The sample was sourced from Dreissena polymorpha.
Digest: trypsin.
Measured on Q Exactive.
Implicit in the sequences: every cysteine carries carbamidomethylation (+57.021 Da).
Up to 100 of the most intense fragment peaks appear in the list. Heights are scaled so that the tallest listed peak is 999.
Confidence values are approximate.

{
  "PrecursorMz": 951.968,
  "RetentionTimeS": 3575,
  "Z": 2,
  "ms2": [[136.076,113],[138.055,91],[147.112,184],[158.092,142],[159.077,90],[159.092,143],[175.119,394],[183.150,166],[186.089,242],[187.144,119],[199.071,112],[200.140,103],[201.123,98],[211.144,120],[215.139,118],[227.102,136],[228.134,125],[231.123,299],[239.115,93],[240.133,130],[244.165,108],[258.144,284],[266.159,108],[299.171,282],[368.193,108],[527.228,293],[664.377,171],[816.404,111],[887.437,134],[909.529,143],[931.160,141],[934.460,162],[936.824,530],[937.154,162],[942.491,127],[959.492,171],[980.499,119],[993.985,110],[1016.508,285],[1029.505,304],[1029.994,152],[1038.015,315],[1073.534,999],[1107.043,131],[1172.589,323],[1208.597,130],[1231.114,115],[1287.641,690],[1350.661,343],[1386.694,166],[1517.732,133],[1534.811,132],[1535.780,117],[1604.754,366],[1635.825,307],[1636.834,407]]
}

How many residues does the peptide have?
The peptide is 20 residues long.

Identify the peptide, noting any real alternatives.
NALSMVDVGGPSGTGGNITR
Estimated probability: 0.99

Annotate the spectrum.
m/z 1073.53: y12
m/z 1287.64: y14
m/z 175.12: y1
m/z 1604.75: y17
m/z 1172.59: y13
m/z 1016.51: y11
m/z 299.17: b3
m/z 186.09: b2
m/z 959.49: y10
m/z 1386.69: y15
m/z 158.09: a2
m/z 887.44: b9
m/z 1517.73: y16
m/z 368.19: b4-H2O

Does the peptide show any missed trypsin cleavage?
The peptide contains none.

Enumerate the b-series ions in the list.
b2, b3 and b9.

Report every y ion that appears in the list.
y1, y10, y11, y12, y13, y14, y15, y16 and y17.

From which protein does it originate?
Protein phosphatase 1 regulatory subunit 12B (DPMN_180889, A0A9D4DCT4), residues 936 to 955 (shared; other genes: 1).